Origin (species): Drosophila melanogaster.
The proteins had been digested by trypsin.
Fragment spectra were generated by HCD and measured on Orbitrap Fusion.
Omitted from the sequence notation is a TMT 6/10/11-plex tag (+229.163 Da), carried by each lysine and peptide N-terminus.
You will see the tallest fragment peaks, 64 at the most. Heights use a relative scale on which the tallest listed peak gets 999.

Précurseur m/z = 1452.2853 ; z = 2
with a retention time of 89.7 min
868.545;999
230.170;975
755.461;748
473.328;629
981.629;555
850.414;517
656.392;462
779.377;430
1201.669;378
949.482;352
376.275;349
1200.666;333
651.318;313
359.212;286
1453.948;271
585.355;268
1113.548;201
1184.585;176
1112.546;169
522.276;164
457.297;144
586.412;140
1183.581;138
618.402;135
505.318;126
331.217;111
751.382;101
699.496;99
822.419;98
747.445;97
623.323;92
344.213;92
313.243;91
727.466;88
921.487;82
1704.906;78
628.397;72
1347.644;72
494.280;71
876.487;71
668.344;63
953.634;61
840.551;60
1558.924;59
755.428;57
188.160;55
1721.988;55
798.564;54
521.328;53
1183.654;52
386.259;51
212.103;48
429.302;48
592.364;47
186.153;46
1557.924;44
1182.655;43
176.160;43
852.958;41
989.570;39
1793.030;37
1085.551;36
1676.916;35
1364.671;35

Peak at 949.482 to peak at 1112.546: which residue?
For a gap of 163.064, the match is tyrosine (Y), with residue mass 163.063.

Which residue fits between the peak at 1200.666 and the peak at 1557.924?
For a gap of 357.258, the match is lysine (K) with a TMT 6/10/11-plex tag, with residue mass 357.258.

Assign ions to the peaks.
| m/z | ion |
|---|---|
| 376.275 | y1+ |
| 505.318 | y2+ |
| 618.402 | y3+ |
| 747.445 | y4+ |
| 876.487 | y5+ |
| 989.570 | y6+ |
| 1200.666 | y8+ |
| 1557.924 | y9+ |
| 359.212 | b1+ |
| 522.276 | b2+ |
| 651.318 | b3+ |
| 779.377 | b4+ |
| 850.414 | b5+ |
| 949.482 | b6+ |
| 1112.546 | b7+ |
| 1183.581 | b8+ |
| 1182.655 | y8-H2O+ |
| 331.217 | a1+ |
| 494.280 | a2+ |
| 623.323 | a3+ |
| 751.382 | a4+ |
| 822.419 | a5+ |
| 921.487 | a6+ |
| 592.364 | internal AYK |
| 755.428 | internal YAYK |
| 230.170 | intact tag |
| 1113.548 | b7+ 13C |
| 1183.654 | y8-H2O+ 13C |
| 1184.585 | b8+ 13C |
| 1201.669 | y8+ 13C |
| 1558.924 | y9+ 13C |

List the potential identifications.
#1 EYEQAVYAYKPNIEELEK (0.99)